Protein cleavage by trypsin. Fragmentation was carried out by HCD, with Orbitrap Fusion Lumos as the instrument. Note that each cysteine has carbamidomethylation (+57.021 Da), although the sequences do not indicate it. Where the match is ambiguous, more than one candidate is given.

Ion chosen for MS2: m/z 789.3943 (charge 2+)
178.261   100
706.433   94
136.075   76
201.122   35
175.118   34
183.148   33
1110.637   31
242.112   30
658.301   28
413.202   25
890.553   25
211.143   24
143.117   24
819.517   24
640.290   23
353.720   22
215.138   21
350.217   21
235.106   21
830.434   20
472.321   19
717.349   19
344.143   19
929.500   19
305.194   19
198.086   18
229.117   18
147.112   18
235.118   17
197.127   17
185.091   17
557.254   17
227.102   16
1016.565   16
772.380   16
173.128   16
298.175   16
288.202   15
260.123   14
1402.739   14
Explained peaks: 147.112 is y1 | 201.122 is a2 | 229.117 is b2 | 344.143 is b3 | 717.349 is y6 | 830.434 is y7 | 929.500 is y8
Match: DLDFSAVLAEQNQK, probability 90%
PTMs: none
Molecular formula: C68H108N18O25
Matched intensity: 14%
Bond coverage: 6 of 13
Observed mass: 1576.774 Da